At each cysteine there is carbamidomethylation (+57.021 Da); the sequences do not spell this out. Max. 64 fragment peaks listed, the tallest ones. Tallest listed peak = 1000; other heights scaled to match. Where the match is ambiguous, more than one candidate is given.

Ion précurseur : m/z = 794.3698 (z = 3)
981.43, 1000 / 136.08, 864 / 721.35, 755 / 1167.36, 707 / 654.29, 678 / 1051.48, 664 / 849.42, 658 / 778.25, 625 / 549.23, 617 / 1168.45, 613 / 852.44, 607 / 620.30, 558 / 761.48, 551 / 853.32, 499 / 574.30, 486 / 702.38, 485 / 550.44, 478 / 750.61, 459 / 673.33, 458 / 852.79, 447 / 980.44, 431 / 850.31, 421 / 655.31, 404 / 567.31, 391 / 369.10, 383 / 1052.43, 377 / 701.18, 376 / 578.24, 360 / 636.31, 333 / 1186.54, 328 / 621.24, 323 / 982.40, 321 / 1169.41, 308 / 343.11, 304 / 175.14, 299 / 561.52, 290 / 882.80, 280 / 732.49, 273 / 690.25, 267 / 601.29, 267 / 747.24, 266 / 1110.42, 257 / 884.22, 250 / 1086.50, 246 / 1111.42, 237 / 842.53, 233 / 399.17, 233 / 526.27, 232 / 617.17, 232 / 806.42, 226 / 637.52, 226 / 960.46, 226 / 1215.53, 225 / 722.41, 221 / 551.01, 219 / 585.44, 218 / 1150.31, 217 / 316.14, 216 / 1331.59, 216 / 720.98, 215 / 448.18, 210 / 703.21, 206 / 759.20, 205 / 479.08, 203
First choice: RPDVVSPGGN[Deamidated]AYGEEMTATCLR, 0.90
Modifications: deamidation on N10
Explained intensity: 46%
Organism: Trichodesmium erythraeum
Neutral mass: 2380.088 Da
Assigned peaks: 981.43 y8, 136.08 imm Y, 721.35 y6, 1167.36 y10, 654.29 b6, 1051.48 b11, 549.23 y4, 1168.45 y10 M+1, 852.44 y7, 620.30 y5, 980.44 b10, 567.31 b5, 369.10 b3, 1052.43 b11 M+1, 701.18 y12²⁺ or b14²⁺, 636.31 b13²⁺ or b6-H2O, 982.40 y8 M+1, 175.14 y1, 1110.42 y9, 526.27 b11²⁺, 722.41 y6 M+1, 448.18 y3, 759.20 y13²⁺

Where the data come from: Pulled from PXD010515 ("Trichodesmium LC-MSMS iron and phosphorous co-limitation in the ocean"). Taxonomy: Trichodesmium erythraeum IMS101. The sample: strain: IMS101. enzyme=trypsin. Spectra were acquired on Orbitrap Fusion. Fragment m/z values are accurate only to about 0.5.